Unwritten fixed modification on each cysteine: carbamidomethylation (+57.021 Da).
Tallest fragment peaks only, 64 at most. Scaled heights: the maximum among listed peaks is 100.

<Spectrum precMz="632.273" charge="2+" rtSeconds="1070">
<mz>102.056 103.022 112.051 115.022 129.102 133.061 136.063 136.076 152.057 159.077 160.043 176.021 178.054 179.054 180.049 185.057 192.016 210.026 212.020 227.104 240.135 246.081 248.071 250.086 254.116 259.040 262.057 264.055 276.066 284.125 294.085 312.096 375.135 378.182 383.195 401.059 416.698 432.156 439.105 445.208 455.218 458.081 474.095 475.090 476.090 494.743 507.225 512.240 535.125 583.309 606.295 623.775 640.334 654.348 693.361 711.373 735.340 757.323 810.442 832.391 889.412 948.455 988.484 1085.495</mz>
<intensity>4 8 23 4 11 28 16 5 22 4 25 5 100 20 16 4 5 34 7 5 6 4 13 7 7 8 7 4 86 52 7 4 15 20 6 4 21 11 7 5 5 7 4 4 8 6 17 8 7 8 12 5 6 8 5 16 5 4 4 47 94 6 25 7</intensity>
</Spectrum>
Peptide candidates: {"DCVGPEVEKAC": "99%"}
Share of listed intensity explained: 50%
Protein: Phosphoglycerate kinase 1 (PGK1, P00558)
Residues: 98-108
Taxon: Homo sapiens
Precursor neutral mass: 1262.531 Da
Peptide ends: one end was not made by the enzyme
Order not fixed by the main ion series: D1-C2
Ion assignments:
102.056 imm. E
227.104 internal PE
248.071 a2
250.086 y2
276.066 b2
284.125 internal GPE
375.135 b3
378.182 y3
383.195 internal VGPE
416.698 y7^2
432.156 b4
445.208 y8^2
455.218 internal PEVE
494.743 y9^2
507.225 y4
583.309 internal PEVEK
606.295 y5
654.348 internal PEVEKA
735.340 y6
757.323 b7
832.391 y7
889.412 y8
988.484 y9
1085.495 b10

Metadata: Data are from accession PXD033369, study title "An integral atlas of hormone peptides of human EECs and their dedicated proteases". Taxonomy: Homo sapiens. Experimental condition: genotype: PCSK2 knockout. Enzymatic digestion was performed using trypsin. The data come from Orbitrap Exploris 480.